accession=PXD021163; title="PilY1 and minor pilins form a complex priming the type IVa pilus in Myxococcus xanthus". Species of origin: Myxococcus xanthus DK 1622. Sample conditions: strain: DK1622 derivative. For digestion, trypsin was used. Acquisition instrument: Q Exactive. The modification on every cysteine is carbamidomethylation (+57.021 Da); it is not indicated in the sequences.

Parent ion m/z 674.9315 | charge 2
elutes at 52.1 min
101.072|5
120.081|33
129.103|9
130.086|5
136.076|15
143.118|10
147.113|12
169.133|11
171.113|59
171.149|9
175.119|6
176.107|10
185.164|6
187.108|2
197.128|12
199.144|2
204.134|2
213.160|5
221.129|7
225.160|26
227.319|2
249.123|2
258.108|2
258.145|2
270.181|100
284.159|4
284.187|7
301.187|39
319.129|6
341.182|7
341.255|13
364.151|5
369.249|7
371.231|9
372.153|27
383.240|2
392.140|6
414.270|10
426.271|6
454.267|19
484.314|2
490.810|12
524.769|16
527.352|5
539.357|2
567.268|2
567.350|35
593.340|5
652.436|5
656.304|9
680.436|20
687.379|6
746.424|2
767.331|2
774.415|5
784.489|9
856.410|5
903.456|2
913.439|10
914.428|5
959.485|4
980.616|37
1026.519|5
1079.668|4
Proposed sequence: VAVVPVSGIIIPGK, probability 99%
Mods: none
Chemical formula: C64H113N15O16
Error: -0.4 ppm
Share of listed intensity explained: 63%
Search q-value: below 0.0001
Stretches of unproven order: V1-A2, P5-V6, S7-I9
Peak identities:
270.18	b3+
171.11	b2+
301.19	y3+
980.62	y10+
567.35	internal PVSGII
680.44	y7-NH3+
454.27	internal PVSGI
341.26	a4+
197.13	internal VP
147.11	y1+
490.81	y10++
169.13	internal VP-CO
143.12	a2+
414.27	y4+
371.23	internal SGII
129.10	y1-H2O+
171.15	internal VV-CO
784.49	y8+
341.18	internal PVSG
369.25	b4+
130.09	y1-NH3+
527.35	y5+
284.16	y3-NH3+
199.14	internal VV
258.15	internal SGI
204.13	y2+
187.11	y2-NH3+
Further peaks fit a co-eluting peptide: FTDVISGYLLGGAETDHVK (3+), giving b2+ 249.12, b3+ 364.15, y3+ 383.24, y8+ 856.41, y9+ 913.44, y10+ 1026.52